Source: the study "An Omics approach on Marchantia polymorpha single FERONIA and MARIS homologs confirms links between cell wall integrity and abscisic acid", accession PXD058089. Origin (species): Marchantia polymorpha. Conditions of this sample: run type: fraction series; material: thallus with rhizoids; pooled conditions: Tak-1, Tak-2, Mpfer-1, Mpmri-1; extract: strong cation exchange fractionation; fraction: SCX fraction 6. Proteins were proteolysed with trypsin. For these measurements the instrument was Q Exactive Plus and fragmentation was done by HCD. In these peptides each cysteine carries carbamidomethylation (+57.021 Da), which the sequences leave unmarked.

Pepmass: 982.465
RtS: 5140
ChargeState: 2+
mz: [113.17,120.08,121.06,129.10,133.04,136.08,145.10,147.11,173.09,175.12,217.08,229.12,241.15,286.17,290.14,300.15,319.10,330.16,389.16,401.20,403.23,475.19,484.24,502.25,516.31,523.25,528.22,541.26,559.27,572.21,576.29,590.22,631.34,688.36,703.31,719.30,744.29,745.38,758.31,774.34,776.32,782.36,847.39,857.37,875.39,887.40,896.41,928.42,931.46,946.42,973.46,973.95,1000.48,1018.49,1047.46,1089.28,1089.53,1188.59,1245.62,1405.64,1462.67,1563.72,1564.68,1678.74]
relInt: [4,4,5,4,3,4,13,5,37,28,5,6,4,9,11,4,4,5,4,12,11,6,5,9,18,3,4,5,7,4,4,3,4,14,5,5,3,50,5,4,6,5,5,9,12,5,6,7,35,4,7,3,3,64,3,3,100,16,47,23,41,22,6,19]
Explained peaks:
  175.12 y1 +R
  290.14 y2 +D
  403.23 y3 +L
  516.31 y4 +L
  631.34 y5 +D
  688.36 y6 +G
  745.38 y7 +G
  931.46 y8 +W
  1018.49 y9 +S
  1089.53 y10 +A
  1188.59 y11 +V
  1245.62 y12 +G
  1405.64 y13 +C
  1462.67 y14 +G
  1563.72 y15 +T
  782.36 y15++
  1678.74 y16 +D
  173.09 b2 +TA
  286.17 b3 +L
  401.20 b4 +D
  502.25 b5 +T
  559.27 b6 +G
  719.30 b7 +C
  776.32 b8 +G
  875.39 b9 +V
  946.42 b10 +A
  1000.48 y9-H2O
  484.24 b5-H2O
  541.26 b6-H2O
  758.31 b8-H2O
  857.37 b9-H2O
  928.42 b10-H2O
  145.10 a2
  847.39 a9
  973.95 parent-NH3++
  217.08 DT internal
  229.12 LD internal
  300.15 ALD internal
  319.10 TGC internal
  330.16 LDT internal
  133.04 C(cam) immonium
Best hit: TALDTGCGVASWGGDLLDR (99%)
Elemental formula: C82H130N24O30S | Calculated mass: 1962.9105 Da | Protein's organism: Marchantia polymorpha | Order not fixed by the main ion series: T1-A2